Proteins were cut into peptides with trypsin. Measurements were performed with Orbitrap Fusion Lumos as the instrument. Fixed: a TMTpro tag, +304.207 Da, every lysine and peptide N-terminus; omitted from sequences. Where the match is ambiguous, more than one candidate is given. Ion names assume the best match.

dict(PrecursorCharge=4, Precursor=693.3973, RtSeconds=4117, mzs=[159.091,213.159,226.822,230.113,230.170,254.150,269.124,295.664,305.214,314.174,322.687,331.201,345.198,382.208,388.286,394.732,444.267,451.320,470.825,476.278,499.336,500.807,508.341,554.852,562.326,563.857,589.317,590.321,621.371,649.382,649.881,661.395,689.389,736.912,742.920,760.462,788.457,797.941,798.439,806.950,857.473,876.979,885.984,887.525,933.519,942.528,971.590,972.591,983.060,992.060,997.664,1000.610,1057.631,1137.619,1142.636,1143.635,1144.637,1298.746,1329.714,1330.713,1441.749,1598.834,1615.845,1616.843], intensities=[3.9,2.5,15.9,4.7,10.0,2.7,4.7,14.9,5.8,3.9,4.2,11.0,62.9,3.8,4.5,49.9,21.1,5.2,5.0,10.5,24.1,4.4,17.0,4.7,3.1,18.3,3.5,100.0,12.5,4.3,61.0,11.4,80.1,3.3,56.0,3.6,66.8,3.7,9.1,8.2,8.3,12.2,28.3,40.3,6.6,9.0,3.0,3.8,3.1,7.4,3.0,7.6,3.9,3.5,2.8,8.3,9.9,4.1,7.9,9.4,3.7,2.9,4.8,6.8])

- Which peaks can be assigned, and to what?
  W immonium (159.091), internal VL (213.159), internal TQ (230.113), cleaved tag (305.214), y1 (451.320), y3++ (470.825), b2 (476.278), y4++ (499.336), y2 (508.341), y5-H2O++ (554.852), a3 (562.326), y5++ (563.857), b3 (590.321), y6++ (621.371), y7++ (649.881), a4 (661.395), b4 (689.389), y8++ (742.920), a5 (760.462), b5 (788.457), y9-H2O++ (797.941), y9-NH3++ (798.439), y9++ (806.950), y10++ (857.473), y11-H2O++ (876.979), y11++ (885.984), b6 (887.525), y12-H2O++ (933.519), y12++ (942.528), y13-H2O++ (983.060), y13++ (992.060), y4 (997.664), b7 (1000.610), b8 (1057.631), y7 (1298.746)

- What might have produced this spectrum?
  GNNVVVLGTQWGDEGKGK
Confidence in the match: very strong, 99%

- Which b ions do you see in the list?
  b2, b3, b4, b5, b6, b7 and b8.

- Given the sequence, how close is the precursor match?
  The expected m/z is 693.3972, making the error +0.2 ppm.